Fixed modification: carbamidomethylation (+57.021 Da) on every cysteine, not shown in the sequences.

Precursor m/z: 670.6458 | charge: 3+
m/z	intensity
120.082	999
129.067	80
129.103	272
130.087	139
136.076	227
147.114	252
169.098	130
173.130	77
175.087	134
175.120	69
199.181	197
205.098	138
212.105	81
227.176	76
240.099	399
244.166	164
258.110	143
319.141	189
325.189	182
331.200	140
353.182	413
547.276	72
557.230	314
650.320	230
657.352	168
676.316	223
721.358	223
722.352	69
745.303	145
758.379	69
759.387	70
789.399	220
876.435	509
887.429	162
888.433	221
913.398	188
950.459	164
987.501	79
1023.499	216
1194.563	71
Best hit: EQLGSDDPAFTQAADAM[Oxidation]VK (0.90)
Mods: oxidation on M17 | Chemical formula: C84H132N22O33S | Theoretical neutral mass: 2008.9048 Da | Matched intensity: 47% | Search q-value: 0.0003 | Precursor neutral mass: 2008.916 Da
Fragment assignments:
- y1, 147.11
- y6, 650.32
- y7, 721.36
- y9, 950.46
- b2, 258.11
- b7, 745.30
- b9, 913.40
- y1-H2O, 129.10
- y1-NH3, 130.09
- b2-H2O, 240.10
- b3-H2O, 353.18
- internal PA, 169.10
- imm(F), 120.08

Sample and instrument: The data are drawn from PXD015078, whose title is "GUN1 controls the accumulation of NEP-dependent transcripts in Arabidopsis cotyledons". Derived from Arabidopsis thaliana. Soluble protein extracts from 6-day-old seedlings grown on plates with or without the plastid translation inhibitor lincomycin were analysed by DDA proteomics to find chloroplast transit peptide fragments. Wild type and gun1 mutants were compared; the runs here are wild type (Col-0) only. Sample conditions: strain: Col-0; genotype: wild type; material: seedlings (cotyledons); treatment: lincomycin; time: 6 days after sowing; extract: soluble protein fraction. The proteins had been digested by trypsin. The measurements were made on Q Exactive.